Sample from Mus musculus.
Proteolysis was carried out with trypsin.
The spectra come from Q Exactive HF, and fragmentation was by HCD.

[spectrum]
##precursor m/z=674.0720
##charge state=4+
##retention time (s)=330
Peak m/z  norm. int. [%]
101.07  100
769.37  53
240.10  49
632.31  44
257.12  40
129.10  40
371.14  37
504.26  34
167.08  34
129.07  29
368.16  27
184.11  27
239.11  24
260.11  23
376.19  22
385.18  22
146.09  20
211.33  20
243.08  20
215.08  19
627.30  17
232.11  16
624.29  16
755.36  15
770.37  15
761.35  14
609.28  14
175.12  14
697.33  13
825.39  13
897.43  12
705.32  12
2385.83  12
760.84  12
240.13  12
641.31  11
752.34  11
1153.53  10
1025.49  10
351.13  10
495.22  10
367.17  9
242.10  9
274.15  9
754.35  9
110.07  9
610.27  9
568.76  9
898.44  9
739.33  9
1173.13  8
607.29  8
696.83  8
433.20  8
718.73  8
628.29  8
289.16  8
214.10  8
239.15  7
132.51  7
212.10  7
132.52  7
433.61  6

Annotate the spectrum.
mz,ion
101.07,a1
769.37,y6
632.31,y5
257.12,y6^3+
371.14,b3-NH3
504.26,y4
260.11,b2
376.19,y3
385.18,y6^2+
243.08,b2-NH3
627.30,b5-NH3
232.11,a2
755.36,b6-NH3
175.12,y1
697.33,y11-NH3^2+ isotope
897.43,y7
705.32,y11^2+
760.84,y12-NH3^2+
641.31,y10^2+
752.34,y6-NH3
1153.53,y9
1025.49,y8
242.10,b2-H2O
110.07,imm H
568.76,y9-NH3^2+
696.83,y11-NH3^2+
289.16,y2

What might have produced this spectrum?
QMQKQQQQQQQQQQQHQQSNR
P(correct): 99%

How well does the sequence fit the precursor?
With a calculated m/z of 674.0722, the error comes to -0.3 ppm.

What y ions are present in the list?
y1, y2, y3, y4, y5, y6, y7, y8, y9, y10 and y11.

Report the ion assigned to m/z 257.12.
m/z 257.12 is y6^3+: the last 6 residues (HQQSNR), charge 3+.

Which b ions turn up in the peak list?
b2.